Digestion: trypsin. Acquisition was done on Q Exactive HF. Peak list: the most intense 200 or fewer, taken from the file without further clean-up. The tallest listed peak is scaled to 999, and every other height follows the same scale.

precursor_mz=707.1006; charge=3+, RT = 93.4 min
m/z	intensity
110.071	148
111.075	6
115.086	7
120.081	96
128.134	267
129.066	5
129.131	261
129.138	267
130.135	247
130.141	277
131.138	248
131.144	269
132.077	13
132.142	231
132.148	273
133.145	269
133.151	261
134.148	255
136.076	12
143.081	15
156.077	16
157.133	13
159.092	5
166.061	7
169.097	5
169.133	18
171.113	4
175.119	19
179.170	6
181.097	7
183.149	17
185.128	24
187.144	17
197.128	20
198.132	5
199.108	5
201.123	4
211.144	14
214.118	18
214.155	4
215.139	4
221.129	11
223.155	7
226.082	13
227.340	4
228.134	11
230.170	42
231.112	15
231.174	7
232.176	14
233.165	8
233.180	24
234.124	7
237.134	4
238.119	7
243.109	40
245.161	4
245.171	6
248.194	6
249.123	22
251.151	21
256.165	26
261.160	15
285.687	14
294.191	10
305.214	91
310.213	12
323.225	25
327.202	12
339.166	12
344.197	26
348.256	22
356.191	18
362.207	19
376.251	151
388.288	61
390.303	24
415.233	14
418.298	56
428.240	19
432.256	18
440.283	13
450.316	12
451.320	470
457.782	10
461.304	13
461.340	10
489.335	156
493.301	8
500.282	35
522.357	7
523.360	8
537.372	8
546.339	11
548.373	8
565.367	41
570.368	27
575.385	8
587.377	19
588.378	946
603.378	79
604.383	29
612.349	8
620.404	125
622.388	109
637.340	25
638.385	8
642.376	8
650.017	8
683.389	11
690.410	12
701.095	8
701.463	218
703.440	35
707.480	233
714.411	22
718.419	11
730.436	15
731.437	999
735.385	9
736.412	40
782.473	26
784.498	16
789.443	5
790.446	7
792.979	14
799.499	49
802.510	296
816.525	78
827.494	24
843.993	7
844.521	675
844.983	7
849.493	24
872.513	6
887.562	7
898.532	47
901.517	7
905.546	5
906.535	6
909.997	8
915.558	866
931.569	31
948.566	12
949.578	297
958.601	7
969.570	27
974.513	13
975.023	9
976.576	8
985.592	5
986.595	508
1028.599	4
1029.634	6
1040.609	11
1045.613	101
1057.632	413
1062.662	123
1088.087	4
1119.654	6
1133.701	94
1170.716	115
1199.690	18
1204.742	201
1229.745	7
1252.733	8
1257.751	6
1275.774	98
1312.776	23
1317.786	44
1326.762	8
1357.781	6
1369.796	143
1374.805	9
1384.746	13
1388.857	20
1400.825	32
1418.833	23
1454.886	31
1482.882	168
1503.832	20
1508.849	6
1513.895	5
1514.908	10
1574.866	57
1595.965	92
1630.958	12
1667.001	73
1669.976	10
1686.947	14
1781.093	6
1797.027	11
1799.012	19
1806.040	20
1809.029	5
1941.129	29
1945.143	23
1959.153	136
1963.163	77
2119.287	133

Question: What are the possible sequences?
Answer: [TMTpro]-AINQIAAALFTIHK[TMTpro]
ID confidence: 99%

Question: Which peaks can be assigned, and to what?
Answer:
b4 731.437
y2 588.378
b6 915.558
b5 844.521
b7 986.595
y1 451.320
b8 1057.632
y5 949.578
y4 802.510
tag reporter 130.141
tag reporter 132.148
tag reporter 133.145
tag reporter 131.144
tag reporter 128.134
tag reporter 129.138
tag reporter 129.131
tag reporter 133.151
tag reporter 134.148
tag reporter 131.138
tag reporter 130.135
tag reporter 132.142
y3 701.463
y8 1204.742
b2 489.335
b1 376.251
Imm-H 110.071
precursor 2119.287
y6 1062.662
b9 1170.716
y9 1275.774
Imm-F 120.081
y7 1133.701
cleaved tag 305.214
b3 603.378
a5 816.525
b6-NH3 898.532
b10 1317.786
internal NQ 243.109
a4 703.440
b11-H2O 1400.825
y5-H2O 931.569
b3 13C 604.383
y2-H2O 570.368
b7-NH3 969.570
internal LFT-H2O 344.197
internal IAA 256.165
internal IA 185.128
b5-NH3 827.494
b11 1418.833
b4-NH3 714.411
a1 348.256
internal FT 249.123
internal IH 251.151
y10 1388.857
internal TI-H2O 197.128
internal LFT 362.207
internal AAA 214.118
internal INQ 356.191
internal TI-CO 187.144
y4-H2O 784.498
internal AA 143.081
internal LF 261.160
internal FT-H2O 231.112
internal IA-CO 157.133
internal IAAA 327.202
y12 1630.958
internal IN 228.134
b8-NH3 1040.609
internal FT-CO 221.129
a2 461.340
precursor-H2O+++ 701.095
internal LF-CO 233.165
a3 575.385
y9++ 638.385
internal AA-CO 115.086
a7 958.601
internal IH-CO 223.155
a6 887.562
a8 1029.634
Imm-H 13C 111.075
b12-H2O 1513.895
internal TI-H2O 13C 198.132
internal TI 215.139

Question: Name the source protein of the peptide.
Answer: Nck-associated protein 1 (Nckap1, P55161), residues 1035 to 1048.

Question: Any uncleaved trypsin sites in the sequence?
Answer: No.